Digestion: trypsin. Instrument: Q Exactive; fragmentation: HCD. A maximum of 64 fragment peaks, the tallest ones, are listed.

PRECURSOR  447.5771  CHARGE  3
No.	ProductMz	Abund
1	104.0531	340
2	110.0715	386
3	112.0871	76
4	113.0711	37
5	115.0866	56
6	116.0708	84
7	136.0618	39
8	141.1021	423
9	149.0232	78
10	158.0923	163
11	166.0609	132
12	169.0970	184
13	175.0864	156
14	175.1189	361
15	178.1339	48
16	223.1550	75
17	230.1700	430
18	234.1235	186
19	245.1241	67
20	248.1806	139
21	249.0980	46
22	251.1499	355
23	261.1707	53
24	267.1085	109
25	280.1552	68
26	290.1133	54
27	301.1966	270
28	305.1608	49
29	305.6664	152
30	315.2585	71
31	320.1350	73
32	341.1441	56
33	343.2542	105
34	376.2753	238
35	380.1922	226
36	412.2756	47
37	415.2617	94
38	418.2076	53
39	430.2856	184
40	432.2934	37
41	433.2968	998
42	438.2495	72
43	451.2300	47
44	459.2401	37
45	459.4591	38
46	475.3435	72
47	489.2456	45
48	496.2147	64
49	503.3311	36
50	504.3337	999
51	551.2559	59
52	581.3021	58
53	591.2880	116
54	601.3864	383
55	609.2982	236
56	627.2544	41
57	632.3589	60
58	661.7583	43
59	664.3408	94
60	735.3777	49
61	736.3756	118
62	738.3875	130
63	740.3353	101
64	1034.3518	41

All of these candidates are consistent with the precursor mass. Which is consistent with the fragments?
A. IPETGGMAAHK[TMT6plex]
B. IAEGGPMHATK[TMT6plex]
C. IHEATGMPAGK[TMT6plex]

(C)
Matched b and y ions: 1 for A, 1 for B and 10 for C.

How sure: almost certain
Interpreted peaks: Imm-M 104.0531, Imm-H 110.0715, int PA-CO 141.1021, int PA 169.0970, a_2 223.1550, cleaved tag 230.1700, int HE-H2O 249.0980, b_2 251.1499, int HE 267.1085, y_4++ 301.1966, y_1 376.2753, b_3 380.1922, y_2 433.2968, b_4 451.2300, y_3 504.3337, a_6 581.3021, b_6-H2O 591.2880, y_4 601.3864, b_6 609.2982, b_7 740.3353